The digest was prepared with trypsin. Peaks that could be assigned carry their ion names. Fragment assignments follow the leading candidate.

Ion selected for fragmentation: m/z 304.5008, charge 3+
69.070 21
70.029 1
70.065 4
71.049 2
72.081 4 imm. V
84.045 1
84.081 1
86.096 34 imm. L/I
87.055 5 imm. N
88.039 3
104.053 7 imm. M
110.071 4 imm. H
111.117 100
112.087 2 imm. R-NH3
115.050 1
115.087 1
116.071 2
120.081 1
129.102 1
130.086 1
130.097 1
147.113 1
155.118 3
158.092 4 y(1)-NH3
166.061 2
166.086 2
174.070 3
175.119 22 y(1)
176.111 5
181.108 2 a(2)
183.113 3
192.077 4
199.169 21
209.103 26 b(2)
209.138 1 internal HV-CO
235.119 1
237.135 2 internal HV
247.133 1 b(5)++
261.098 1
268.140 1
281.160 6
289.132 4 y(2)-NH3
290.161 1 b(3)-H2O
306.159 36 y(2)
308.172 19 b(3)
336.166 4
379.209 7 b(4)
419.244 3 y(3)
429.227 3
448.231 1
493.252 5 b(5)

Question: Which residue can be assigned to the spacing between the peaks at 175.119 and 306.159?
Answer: A residue mass of 131.040, that of methionine (M), matches the observed gap of 131.040.

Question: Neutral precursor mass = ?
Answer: The m/z less the proton mass (1.00728), all multiplied by 3, is 910.481 Da.

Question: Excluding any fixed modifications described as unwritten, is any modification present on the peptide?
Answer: No, nothing to report.

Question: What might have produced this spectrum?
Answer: AHVANIMR
ID confidence: almost certain